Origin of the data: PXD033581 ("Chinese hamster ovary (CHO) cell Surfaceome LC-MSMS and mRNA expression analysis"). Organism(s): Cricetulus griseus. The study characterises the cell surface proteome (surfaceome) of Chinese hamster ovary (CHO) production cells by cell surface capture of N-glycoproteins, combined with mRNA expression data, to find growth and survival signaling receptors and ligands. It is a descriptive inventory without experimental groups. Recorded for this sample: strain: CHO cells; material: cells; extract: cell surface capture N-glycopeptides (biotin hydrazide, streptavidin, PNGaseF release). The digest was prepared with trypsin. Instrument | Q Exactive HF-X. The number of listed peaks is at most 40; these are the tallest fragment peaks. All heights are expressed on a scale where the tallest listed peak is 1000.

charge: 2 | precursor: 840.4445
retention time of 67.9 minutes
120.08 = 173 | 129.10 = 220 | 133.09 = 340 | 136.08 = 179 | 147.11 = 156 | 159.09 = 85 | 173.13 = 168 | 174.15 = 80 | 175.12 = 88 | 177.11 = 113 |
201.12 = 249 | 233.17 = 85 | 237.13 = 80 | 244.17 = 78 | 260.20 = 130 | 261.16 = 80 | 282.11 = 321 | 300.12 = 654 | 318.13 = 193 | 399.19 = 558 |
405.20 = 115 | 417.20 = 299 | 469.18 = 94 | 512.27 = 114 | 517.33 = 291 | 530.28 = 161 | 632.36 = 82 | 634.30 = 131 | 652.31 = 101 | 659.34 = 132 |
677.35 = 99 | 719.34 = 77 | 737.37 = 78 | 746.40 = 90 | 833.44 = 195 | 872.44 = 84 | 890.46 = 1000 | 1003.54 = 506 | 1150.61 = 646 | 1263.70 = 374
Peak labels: imm. F at 120.08 | y1-H2O at 129.10 | y1 at 147.11 | TV-CO internal at 173.13 | TV internal at 201.12 | LF-CO internal at 233.17 | y2 at 260.20 | LF internal at 261.16 | b3-H2O at 300.12 | b3 at 318.13 | b4-H2O at 399.19 | b4 at 417.20 | b5-H2O at 512.27 | y5 at 517.33 | b5 at 530.28 | y6 at 632.36 | b6-H2O at 659.34 | b6 at 677.35 | y7 at 746.40 | y8 at 833.44 | y9 at 890.46 | y10 at 1003.54 | y11 at 1150.61 | y12 at 1263.70
Proposed sequence: N(deam)TTVLFLGSNDGTVLK (almost certain, 99%)
Modifications: deamidation on N1 | Monoisotopic mass: 1678.8778 Da | Precursor mass error: -2.0 ppm | Matched intensity: 77% | Cleavages seen: 11 of 15 | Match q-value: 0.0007 | Observed mass: 1678.874 Da